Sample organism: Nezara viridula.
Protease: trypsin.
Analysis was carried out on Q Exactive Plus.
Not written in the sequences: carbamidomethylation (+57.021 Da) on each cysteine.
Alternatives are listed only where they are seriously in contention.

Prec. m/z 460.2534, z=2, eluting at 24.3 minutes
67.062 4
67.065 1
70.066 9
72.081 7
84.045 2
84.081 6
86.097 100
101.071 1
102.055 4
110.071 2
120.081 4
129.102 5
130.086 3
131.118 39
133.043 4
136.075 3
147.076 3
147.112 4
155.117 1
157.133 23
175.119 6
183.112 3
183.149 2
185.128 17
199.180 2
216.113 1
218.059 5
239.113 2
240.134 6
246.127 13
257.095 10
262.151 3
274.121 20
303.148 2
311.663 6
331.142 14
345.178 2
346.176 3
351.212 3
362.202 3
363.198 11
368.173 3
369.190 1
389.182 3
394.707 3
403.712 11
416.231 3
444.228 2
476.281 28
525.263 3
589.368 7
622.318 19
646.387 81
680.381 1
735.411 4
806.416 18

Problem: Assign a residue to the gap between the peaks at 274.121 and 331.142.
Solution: The distance between the peaks is 57.021, which fits the residue mass of glycine (G), 57.021.

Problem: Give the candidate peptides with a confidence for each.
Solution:
1) LCGILTSR 99%

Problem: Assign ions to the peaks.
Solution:
86.097,imm. L/I
133.043,imm. C(cam)
175.119,y1
218.059,internal CG
246.127,a2
262.151,y2
274.121,b2
303.148,a3
331.142,b3
363.198,y3
394.707,y7-H2O²⁺
403.712,y7²⁺
416.231,a4
444.228,b4
476.281,y4
589.368,y5
646.387,y6
806.416,y7